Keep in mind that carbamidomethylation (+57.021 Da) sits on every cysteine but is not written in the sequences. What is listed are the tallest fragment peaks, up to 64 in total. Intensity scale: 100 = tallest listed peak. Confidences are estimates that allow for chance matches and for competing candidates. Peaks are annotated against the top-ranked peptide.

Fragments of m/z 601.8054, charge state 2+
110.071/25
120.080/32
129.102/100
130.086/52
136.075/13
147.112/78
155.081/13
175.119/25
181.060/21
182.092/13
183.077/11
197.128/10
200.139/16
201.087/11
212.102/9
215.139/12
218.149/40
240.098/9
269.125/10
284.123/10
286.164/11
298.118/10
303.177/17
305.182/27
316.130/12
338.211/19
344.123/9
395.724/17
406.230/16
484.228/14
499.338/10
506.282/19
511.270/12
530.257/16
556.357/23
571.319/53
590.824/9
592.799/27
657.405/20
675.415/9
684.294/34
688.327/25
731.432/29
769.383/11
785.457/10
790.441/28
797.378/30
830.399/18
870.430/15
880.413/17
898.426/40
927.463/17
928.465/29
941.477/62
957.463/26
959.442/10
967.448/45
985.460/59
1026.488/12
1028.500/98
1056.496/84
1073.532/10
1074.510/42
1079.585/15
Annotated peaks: y1 at 147.11, y2 at 218.15, y3 at 305.18, y4 at 406.23, y6 at 675.42, y6 2+ at 338.21, y7 at 790.44, y7 2+ at 395.72, b2 at 183.08, b3 at 284.12, b6 at 684.29, b7 at 797.38, b8 at 898.43, b9 at 985.46, b10 at 1056.50, y1-H2O at 129.10, y1-NH3 at 130.09, y2-H2O at 200.14, y6-H2O at 657.41, b8-H2O at 880.41, b9-H2O at 967.45, b9-H2O 2+ at 484.23, a2 at 155.08, a7 at 769.38, a8 at 870.43, a9 at 957.46, a10 at 1028.50, parent-H2O 2+ at 592.80, internal LT-H2O at 197.13, internal LT at 215.14
Peptide: (pyro)-QATEDRLTSAK (secure)
Mods: cyclisation to pyroglutamate on the N-terminus
Share of listed intensity explained: 60%
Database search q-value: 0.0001
Observed mass: 1201.596 Da

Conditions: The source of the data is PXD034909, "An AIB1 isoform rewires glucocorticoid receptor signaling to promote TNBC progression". Organism: Homo sapiens. HEK-293T cells transfected with AIB1∆5 cDNA; anti-AIB1 immunoprecipitation, SDS elution, S-Trap Lys-C/trypsin digestion; nanoAcquity C18 150-min gradient, Orbitrap Fusion Lumos DDA with HCD. Sample details: strain: HEK-293T; material: cells; genotype: transient overexpression of murine AIB1 exon 5 skipped isoform (AIB1∆5); time: 24 h after transfection; treatment: pull-down with anti-AIB1 antibody; extract: AIB1 immunoprecipitate. Digestion of the proteins employed trypsin. The peptide ions were fragmented by HCD; the mass spectrometer was Orbitrap Fusion Lumos.